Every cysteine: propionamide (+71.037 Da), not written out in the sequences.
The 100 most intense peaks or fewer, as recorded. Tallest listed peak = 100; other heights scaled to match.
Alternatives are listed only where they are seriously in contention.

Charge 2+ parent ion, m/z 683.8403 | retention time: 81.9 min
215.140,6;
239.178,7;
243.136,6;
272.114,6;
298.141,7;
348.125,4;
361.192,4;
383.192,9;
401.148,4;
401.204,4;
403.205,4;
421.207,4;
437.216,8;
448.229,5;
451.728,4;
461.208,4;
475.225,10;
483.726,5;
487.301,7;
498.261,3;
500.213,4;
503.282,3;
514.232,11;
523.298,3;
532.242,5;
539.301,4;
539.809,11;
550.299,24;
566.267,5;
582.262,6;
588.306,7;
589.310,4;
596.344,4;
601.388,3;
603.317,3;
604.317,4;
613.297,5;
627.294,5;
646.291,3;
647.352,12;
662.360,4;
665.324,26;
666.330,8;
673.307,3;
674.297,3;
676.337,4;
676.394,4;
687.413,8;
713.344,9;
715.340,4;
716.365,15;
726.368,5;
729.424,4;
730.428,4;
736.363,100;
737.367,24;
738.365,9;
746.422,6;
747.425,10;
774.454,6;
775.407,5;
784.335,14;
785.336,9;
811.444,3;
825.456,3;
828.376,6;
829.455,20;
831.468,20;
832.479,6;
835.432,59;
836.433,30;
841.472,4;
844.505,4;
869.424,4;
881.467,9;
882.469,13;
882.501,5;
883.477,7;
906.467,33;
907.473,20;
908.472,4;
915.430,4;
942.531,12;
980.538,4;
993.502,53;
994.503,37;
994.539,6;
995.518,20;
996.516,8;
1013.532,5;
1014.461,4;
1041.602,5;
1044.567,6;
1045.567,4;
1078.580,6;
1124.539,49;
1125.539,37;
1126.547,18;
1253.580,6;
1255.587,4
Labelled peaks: 215.140: a2 | 243.136: b2 | 348.125: int EMS | 437.216: y3 | 461.208: b4 | 514.232: b5-H2O | 532.242: b5 | 550.299: y4 | 613.297: b6-H2O | 627.294: y11²⁺ | 665.324: y5 | 666.330: y5 isotope | 736.363: y6 | 737.367: y6 isotope | 738.365: y6 2nd isotope | 835.432: y7 | 836.433: y7 isotope | 906.467: y8 | 907.473: y8 isotope | 908.472: y8 2nd isotope | 993.502: y9 | 994.503: y9 isotope | 1124.539: y10 | 1125.539: y10 isotope | 1126.547: y10 2nd isotope | 1253.580: y11
Candidate peptides:
1. LEMSAVADIFDR	99%
Formula: C59H95N15O20S; Calculated mass: 1365.6599 Da; Bonds covered: 9 of 11; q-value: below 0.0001; Residues the ladder does not order: F10-R12

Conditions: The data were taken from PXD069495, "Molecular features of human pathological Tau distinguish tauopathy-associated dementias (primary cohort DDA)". In terms of species, the sample is from Homo sapiens. Sample details: material: cerebral cortex; clinical group: chronic traumatic encephalopathy; extract: sarkosyl-insoluble fraction. The digestion used trypsin. The data come from timsTOF Pro.